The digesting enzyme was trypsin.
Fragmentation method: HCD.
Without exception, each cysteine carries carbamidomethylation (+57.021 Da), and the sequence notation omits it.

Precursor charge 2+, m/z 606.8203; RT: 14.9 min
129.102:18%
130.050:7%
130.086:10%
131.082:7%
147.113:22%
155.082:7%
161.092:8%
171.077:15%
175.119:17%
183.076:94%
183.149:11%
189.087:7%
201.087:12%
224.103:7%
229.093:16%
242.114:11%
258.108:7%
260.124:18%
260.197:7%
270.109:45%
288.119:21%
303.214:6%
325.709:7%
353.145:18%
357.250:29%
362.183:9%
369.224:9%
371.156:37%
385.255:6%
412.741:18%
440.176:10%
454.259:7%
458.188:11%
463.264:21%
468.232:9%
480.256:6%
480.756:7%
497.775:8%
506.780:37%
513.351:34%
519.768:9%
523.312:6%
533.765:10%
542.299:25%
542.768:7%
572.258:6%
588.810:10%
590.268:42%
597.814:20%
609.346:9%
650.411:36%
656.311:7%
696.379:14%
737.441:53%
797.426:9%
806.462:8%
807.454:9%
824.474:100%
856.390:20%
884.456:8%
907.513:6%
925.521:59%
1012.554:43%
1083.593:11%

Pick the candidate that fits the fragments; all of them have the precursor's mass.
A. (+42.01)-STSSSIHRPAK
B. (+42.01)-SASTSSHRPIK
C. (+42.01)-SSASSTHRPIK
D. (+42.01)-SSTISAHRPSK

Answer B: (+42.01)-SASTSSHRPIK. Count of matched b and y ions: 5 for A, 21 for B, 14 for C and 5 for D.

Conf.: secure, 99%
Peaks accounted for: 147.113 y1, 260.197 y2, 357.250 y3, 513.351 y4, 650.411 y5, 325.709 y5++, 737.441 y6, 369.224 y6++, 824.474 y7, 412.741 y7++, 925.521 y8, 463.264 y8++, 1012.554 y9, 506.780 y9++, 1083.593 y10, 542.299 y10++, 130.050 b1, 201.087 b2, 288.119 b3, 856.390 b8, 533.765 b10++, 129.102 y1-H2O, 130.086 y1-NH3, 806.462 y7-H2O, 807.454 y7-NH3, 907.513 y8-H2O, 454.259 y8-H2O++, 497.775 y9-H2O++, 183.076 b2-H2O, 270.109 b3-H2O, 371.156 b4-H2O, 458.188 b5-H2O, 260.124 a3, 597.814 precursor-H2O++, 161.092 int ST-CO, 171.077 int ST-H2O, 189.087 int ST, 468.232 int SSHR